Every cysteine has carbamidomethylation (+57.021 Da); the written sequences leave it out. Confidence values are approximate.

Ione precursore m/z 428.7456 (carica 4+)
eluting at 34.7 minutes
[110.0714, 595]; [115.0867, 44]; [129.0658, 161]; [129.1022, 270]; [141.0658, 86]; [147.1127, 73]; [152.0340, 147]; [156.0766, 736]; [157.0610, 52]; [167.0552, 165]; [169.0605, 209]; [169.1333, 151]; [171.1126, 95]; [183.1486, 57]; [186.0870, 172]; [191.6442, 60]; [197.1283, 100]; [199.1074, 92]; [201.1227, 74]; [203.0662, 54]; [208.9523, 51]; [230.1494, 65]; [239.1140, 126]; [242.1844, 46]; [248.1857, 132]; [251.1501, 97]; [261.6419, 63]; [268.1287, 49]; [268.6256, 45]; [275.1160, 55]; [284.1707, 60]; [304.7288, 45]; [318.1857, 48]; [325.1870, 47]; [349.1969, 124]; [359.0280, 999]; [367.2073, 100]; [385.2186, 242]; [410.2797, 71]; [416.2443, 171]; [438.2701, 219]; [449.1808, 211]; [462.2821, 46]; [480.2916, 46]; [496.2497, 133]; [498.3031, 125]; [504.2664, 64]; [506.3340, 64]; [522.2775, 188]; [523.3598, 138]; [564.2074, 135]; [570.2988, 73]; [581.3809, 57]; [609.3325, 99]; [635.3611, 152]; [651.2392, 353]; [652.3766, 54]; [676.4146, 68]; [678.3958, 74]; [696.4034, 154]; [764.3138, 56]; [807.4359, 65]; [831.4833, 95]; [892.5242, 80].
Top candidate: GQDIRIPTPVIHTKH (99%)
Mass error: +0.2 ppm
Explained intensity: 37%
Bonds covered: 8 of 14
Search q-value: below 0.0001
Organism: Homo sapiens
Precursor neutral mass: 1710.953 Da
Order taken from the database: G1-Q2, D3-R5, I6-T8, P9-V10
Ion assignments: imm. H = 110.0714, y1 = 156.0766, b2-NH3 = 169.0605, b2 = 186.0870, y4 2+ = 261.6419, y2 = 284.1707, y5 2+ = 318.1857, y3-H2O = 367.2073, y3 = 385.2186, y7 2+ = 416.2443, int. IHTK = 480.2916, int. DIRI = 498.3031, y4-H2O = 504.2664, y4 = 522.2775, b5 = 570.2988, y5 = 635.3611, int. PVIHTK = 676.4146, y7 = 831.4833

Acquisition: Sample source (organism): Homo sapiens. Sample conditions: treatment: untreated. The protease here was trypsin. The instrument in this experiment was Orbitrap Exploris 240; ions were fragmented by HCD.